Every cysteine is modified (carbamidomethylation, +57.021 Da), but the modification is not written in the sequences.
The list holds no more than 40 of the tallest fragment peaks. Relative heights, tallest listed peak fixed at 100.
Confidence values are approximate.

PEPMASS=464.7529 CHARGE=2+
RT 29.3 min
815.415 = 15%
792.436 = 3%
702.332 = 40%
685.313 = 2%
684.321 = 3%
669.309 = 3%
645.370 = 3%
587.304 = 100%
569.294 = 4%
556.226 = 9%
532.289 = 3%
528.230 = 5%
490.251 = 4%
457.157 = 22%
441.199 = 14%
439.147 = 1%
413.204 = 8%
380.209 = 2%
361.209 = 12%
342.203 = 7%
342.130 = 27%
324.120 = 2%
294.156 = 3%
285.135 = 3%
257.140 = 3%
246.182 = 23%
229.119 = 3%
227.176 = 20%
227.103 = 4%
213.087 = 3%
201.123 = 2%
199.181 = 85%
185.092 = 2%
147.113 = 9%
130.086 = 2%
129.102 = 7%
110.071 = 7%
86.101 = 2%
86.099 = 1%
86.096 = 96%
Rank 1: LLDPEDVK [0.99]
PTMs: none
Formula: C41H69N9O15
Monoisotopic mass: 927.4913 Da
Precursor mass error: -0.1 ppm
Cleavages seen: 7 of 7
Order not shown by the fragments: none
Assignments:
815.415 = 15% [y7]
792.436 = 3% [?]
702.332 = 40% [y6]
685.313 = 2% [?]
684.321 = 3% [y6-18]
669.309 = 3% [?]
645.370 = 3% [?]
587.304 = 100% [y5]
569.294 = 4% [y5-18]
556.226 = 9% [?]
532.289 = 3% [?]
528.230 = 5% [?]
490.251 = 4% [y4]
457.157 = 22% [int(DPED)]
441.199 = 14% [int(PEDV)]
439.147 = 1% [?]
413.204 = 8% [?]
380.209 = 2% [?]
361.209 = 12% [y3]
342.203 = 7% [b3]
342.130 = 27% [int(DPE)]
324.120 = 2% [int(DPE-18)]
294.156 = 3% [y5^2]
285.135 = 3% [?]
257.140 = 3% [?]
246.182 = 23% [y2]
229.119 = 3% [int(LD)]
227.176 = 20% [b2]
227.103 = 4% [int(PE)]
213.087 = 3% [int(DP)]
201.123 = 2% [int(LD-28)]
199.181 = 85% [a2]
185.092 = 2% [int(DP-28)]
147.113 = 9% [y1]
130.086 = 2% [y1-17]
129.102 = 7% [y1-18]
110.071 = 7% [?]
86.101 = 2% [?]
86.099 = 1% [?]
86.096 = 96% [imm. L/I]

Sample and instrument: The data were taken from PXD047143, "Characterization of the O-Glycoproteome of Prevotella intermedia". Taxon: Prevotella intermedia ATCC 25611 = DSM 20706. Sample details: strain: ATCC 25611. Proteins were subjected to digestion with trypsin. The peptide ions were fragmented by HCD; the mass spectrometer was Orbitrap Fusion Lumos.